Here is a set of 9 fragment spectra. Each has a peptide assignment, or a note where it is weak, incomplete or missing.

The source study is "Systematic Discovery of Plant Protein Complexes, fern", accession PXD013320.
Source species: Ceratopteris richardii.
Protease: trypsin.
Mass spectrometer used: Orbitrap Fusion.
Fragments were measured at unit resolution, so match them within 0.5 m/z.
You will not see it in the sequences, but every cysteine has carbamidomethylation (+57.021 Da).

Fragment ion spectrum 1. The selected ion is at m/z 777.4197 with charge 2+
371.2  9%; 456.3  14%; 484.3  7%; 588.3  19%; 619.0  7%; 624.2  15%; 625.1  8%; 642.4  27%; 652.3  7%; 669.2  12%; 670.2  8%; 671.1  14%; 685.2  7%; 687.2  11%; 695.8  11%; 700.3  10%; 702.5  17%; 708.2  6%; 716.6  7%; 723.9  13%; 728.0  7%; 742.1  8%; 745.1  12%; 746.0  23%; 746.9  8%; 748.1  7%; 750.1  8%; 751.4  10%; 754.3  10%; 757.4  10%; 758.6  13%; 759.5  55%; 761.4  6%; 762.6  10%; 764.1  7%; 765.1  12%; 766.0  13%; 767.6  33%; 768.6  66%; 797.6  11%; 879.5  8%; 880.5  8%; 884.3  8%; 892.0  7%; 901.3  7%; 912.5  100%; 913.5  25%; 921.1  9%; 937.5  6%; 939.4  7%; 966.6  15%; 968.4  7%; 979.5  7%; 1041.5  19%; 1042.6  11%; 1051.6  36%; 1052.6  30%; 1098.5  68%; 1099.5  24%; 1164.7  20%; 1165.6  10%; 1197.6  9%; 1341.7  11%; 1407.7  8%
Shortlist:
* VLGSVGEPINPSAWK, probability 0.99
Precursor error: -0.1 ppm
Matched intensity: 43%
Cleavages seen: 9 of 14
Observed mass: 1552.825 Da
Order not shown by the fragments: G3-S4, P8-I9, P11-W14
Assignments:
* 588.3 = y5
* 702.5 = y6
* 912.5 = y8
* 1041.5 = y9
* 1098.5 = y10
* 1197.6 = y11
* 1341.7 = y13
* 728.0 = y14^2
* 456.3 = b5
* 642.4 = b7
* 966.6 = b10
* 1407.7 = b14
* 768.6 = precursor-H2O^2
* 913.5 = y8 M+1
* 1042.6 = y9 M+1
* 1099.5 = y10 M+1

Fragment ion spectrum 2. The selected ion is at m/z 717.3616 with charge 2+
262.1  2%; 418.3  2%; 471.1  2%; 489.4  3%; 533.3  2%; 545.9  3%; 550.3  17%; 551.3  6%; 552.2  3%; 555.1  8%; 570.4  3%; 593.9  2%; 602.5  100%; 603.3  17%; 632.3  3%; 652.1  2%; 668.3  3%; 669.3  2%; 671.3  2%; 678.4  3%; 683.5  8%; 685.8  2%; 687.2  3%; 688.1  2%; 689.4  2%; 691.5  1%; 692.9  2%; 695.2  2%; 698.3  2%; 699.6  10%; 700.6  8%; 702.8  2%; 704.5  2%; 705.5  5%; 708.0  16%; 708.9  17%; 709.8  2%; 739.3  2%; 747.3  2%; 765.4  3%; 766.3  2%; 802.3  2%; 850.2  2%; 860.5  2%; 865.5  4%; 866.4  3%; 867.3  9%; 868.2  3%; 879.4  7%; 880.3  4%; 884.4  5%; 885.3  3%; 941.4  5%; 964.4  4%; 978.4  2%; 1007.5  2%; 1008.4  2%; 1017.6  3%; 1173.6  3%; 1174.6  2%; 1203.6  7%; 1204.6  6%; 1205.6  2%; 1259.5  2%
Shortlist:
* VMPVM(ox)IDVGTNNK, probability 0.99
Precursor error: +2.2 ppm
Matched intensity: 42%
Cleavages seen: 6 of 12
Observed mass: 1432.709 Da
Order not shown by the fragments: V1-M2, P3-V4, M5-I6, G9-N11, N12-K13
Assignments:
* 533.3 = y5
* 632.3 = y6
* 747.3 = y7
* 1007.5 = y9
* 1203.6 = y11
* 602.5 = y11^2
* 687.2 = b6
* 1173.6 = b11
* 708.0 = precursor-H2O^2
* 688.1 = b6 M+1
* 1008.4 = y9 M+1
* 1174.6 = b11 M+1
* 1204.6 = y11 M+1

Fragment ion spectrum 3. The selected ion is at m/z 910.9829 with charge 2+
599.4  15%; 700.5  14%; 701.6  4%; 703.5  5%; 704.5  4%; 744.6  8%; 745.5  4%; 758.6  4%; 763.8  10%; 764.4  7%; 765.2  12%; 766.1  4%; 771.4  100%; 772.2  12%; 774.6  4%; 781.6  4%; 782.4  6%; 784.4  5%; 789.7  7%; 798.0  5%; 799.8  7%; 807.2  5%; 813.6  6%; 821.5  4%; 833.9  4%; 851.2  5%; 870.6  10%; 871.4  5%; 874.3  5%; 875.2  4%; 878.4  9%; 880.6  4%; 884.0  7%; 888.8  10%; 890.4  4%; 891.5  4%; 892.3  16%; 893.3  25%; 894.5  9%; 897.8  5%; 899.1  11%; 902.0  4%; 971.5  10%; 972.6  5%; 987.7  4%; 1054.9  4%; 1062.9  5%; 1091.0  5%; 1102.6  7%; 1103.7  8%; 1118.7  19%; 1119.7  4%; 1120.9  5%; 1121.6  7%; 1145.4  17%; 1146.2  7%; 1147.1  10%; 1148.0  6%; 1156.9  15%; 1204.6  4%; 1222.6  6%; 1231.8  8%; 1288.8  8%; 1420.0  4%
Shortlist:
* SEGGAMGLFTGLTPTLLR, probability 0.99
Precursor error: +0.6 ppm
Matched intensity: 23%
Cleavages seen: 9 of 17
Observed mass: 1819.951 Da
Order not shown by the fragments: S1-A5, P14-R18
Assignments:
* 599.4 = y5
* 700.5 = y6
* 813.6 = y7
* 870.6 = y8
* 971.5 = y9
* 1118.7 = y10
* 1231.8 = y11
* 1288.8 = y12
* 1420.0 = y13
* 703.5 = b8
* 1121.6 = b12
* 1222.6 = b13
* 1204.6 = b13-H2O
* 701.6 = y6 M+1
* 972.6 = y9 M+1
* 1119.7 = y10 M+1

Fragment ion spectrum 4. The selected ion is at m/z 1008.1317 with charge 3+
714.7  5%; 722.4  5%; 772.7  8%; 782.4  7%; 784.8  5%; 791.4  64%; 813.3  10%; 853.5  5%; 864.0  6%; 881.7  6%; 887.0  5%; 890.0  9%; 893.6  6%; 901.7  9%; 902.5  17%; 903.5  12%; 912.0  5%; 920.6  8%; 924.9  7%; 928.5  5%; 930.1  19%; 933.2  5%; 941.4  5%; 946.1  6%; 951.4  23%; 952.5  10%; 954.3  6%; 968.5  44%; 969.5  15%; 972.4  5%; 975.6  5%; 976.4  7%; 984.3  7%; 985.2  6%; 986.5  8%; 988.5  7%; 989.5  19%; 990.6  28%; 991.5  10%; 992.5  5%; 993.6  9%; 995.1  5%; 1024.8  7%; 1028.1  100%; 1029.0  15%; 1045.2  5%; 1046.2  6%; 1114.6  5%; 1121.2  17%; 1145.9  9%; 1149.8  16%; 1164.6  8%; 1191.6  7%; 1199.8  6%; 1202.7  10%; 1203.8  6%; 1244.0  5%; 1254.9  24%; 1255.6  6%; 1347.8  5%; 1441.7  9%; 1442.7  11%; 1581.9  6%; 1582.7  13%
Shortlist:
* DVNWPLGWPVGGYPGPQGPYYCGTGAEK, probability 0.90
Precursor error: -0.8 ppm
Matched intensity: 53%
Cleavages seen: 10 of 27
Observed mass: 3021.373 Da
Order not shown by the fragments: D1-N3, P5-L6, P9-V10, G12-Y13, P14-Q17, G18-Y21, C22-K28
Assignments:
* 722.4 = y7
* 1202.7 = y11
* 1581.9 = y15
* 791.4 = y15^2
* 901.7 = y17^2
* 930.1 = y18^2
* 1028.1 = y20^2
* 1121.2 = y21^2
* 1149.8 = y22^2
* 1254.9 = y24^2
* 1347.8 = y25^2
* 968.5 = b8
* 1164.6 = b10
* 1441.7 = b13
* 951.4 = b8-NH3
* 952.5 = b8-NH3 M+1
* 969.5 = b8 M+1
* 1203.8 = y11 M+1
* 1442.7 = b13 M+1

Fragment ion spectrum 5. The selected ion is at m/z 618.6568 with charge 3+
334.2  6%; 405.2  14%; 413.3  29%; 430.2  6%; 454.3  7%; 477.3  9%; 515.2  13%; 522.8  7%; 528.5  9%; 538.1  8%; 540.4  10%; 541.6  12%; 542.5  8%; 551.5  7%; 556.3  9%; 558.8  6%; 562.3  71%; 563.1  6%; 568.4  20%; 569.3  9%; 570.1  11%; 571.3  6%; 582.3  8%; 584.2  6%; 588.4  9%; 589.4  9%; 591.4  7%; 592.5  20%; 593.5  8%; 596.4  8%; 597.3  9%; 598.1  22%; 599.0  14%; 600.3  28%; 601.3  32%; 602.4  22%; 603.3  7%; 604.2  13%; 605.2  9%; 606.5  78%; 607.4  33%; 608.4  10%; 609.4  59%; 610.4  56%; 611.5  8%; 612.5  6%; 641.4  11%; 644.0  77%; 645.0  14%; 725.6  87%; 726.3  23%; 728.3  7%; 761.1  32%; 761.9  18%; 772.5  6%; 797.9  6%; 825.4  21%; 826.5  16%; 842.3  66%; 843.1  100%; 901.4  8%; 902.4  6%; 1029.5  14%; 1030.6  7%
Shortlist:
* GIYAYGFEKPSPIQQR, probability 0.99
Precursor error: +0.7 ppm
Matched intensity: 41%
Cleavages seen: 9 of 15
Observed mass: 1852.949 Da
Order not shown by the fragments: G1-I2, G6-F7, P12-R16
Assignments:
* 641.4 = y5
* 728.3 = y6
* 825.4 = y7
* 477.3 = y8^2
* 644.0 = y11^2
* 725.6 = y12^2
* 761.1 = y13^2
* 842.3 = y14^2
* 562.3 = y14^3
* 334.2 = b3
* 405.2 = b4
* 568.4 = b5
* 772.5 = b7
* 901.4 = b8
* 1029.5 = b9
* 515.2 = b9^2
* 597.3 = a6
* 413.3 = y3-H2O or y7^2
* 569.3 = b5 M+1
* 902.4 = b8 M+1
* 1030.6 = b9 M+1

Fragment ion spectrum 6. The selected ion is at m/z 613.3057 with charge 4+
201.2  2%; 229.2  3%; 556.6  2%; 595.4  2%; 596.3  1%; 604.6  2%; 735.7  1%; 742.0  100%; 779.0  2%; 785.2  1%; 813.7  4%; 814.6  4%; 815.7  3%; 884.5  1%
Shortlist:
* VEPGHLDQLLHPQFEDPSTYK, probability 0.60
Observed mass: 2449.194 Da
Assignments:
* 595.4 = y5
* 229.2 = b2

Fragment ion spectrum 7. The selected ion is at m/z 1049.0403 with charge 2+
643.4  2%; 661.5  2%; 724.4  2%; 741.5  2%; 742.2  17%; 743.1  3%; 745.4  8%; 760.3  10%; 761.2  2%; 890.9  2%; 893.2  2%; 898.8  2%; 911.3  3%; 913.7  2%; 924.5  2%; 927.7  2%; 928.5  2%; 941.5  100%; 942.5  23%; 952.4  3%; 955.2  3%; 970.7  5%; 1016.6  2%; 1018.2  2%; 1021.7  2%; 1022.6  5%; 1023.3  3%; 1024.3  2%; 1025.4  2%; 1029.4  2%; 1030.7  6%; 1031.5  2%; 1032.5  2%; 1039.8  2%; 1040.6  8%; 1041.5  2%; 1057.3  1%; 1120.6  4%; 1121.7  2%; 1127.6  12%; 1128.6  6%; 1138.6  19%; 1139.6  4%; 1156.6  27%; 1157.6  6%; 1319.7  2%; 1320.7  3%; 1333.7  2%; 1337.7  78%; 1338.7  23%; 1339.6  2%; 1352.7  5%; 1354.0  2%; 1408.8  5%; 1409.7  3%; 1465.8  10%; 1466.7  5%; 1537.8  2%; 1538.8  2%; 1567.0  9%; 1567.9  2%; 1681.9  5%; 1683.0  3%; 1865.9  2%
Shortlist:
* GMGAVDTGAPLSVPVGQNTLGR, probability 0.99
Precursor error: -1.1 ppm
Matched intensity: 84%
Cleavages seen: 12 of 21
Observed mass: 2096.066 Da
Order not shown by the fragments: G1-M2, G3-V5, P10-L11, P14-V15, N18-R22
Assignments:
* 745.4 = y7
* 941.5 = y9
* 1040.6 = y10
* 1127.6 = y11
* 1337.7 = y13
* 1408.8 = y14
* 1465.8 = y15
* 1567.0 = y16
* 1681.9 = y17
* 955.2 = y20^2
* 760.3 = b9
* 1156.6 = b13
* 1352.7 = b15
* 1409.7 = b16
* 1537.8 = b17
* 1022.6 = y10-H2O
* 1319.7 = y13-H2O
* 1320.7 = y13-NH3
* 742.2 = b9-H2O
* 952.4 = b11-H2O
* 1138.6 = b13-H2O
* 743.1 = b9-H2O M+1
* 761.2 = b9 M+1
* 942.5 = y9 M+1
* 1041.5 = y10 M+1
* 1139.6 = b13-H2O M+1
* 1157.6 = b13 M+1
* 1338.7 = y13 M+1
* 1466.7 = y15 M+1
* 1538.8 = b17 M+1
* 1567.9 = y16 M+1
* 1683.0 = y17 M+1

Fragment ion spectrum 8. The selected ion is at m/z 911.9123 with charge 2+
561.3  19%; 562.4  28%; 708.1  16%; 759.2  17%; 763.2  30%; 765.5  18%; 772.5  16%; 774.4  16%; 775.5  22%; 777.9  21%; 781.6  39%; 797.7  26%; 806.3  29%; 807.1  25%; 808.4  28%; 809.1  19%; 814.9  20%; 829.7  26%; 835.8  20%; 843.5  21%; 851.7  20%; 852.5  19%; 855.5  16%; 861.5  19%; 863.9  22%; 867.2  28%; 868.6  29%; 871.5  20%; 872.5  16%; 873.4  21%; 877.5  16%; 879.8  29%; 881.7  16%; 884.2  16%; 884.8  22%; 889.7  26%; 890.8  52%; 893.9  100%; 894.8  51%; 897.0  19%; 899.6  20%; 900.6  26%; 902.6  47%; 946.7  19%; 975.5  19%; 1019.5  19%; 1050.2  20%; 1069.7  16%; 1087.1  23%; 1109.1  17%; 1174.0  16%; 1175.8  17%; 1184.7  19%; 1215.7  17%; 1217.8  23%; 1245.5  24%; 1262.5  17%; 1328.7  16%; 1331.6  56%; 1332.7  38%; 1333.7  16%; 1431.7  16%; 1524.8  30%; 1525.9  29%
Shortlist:
* NFMVDFM(ox)M(ox)GGVSAAVSK, probability 0.90
Precursor error: +0.0 ppm
Matched intensity: 17%
Cleavages seen: 5 of 16
Observed mass: 1821.810 Da
Order not shown by the fragments: N1-F2, M3-V4, D5-F6, G9-V11, S12-K17
Assignments:
* 562.4 = y6
* 775.5 = y9
* 1069.7 = y11
* 1331.6 = y13
* 781.6 = y15^2
* 873.4 = a7
* 902.6 = precursor-H2O^2
* 1332.7 = y13 M+1

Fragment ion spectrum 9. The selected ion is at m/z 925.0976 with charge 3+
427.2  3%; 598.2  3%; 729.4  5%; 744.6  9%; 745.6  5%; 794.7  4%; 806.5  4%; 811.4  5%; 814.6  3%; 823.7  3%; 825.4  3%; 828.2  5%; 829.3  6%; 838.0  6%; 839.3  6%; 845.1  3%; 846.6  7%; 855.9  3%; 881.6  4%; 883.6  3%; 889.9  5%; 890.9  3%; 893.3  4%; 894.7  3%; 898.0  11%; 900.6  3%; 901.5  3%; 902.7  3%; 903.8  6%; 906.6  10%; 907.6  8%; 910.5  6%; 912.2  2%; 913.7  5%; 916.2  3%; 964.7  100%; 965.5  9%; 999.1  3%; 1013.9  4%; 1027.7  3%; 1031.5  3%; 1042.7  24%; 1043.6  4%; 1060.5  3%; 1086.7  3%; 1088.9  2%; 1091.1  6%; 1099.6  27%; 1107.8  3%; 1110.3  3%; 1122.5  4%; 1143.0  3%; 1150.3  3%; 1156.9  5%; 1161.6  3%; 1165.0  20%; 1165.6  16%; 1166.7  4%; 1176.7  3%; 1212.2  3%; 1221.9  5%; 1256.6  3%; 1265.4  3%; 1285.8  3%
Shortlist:
* EDSIMNGVPLEDFGGGHPDPNLTYAK, probability 0.90
Precursor error: +0.3 ppm
Matched intensity: 42%
Cleavages seen: 6 of 25
Observed mass: 2772.271 Da
Order not shown by the fragments: E1-I4, G7-V8, L10-D19, P20-K26
Assignments:
* 806.5 = y7
* 916.2 = y17^2
* 964.7 = y18^2
* 1042.7 = y20^2
* 1099.6 = y21^2
* 1165.0 = y22^2
* 427.2 = b4-H2O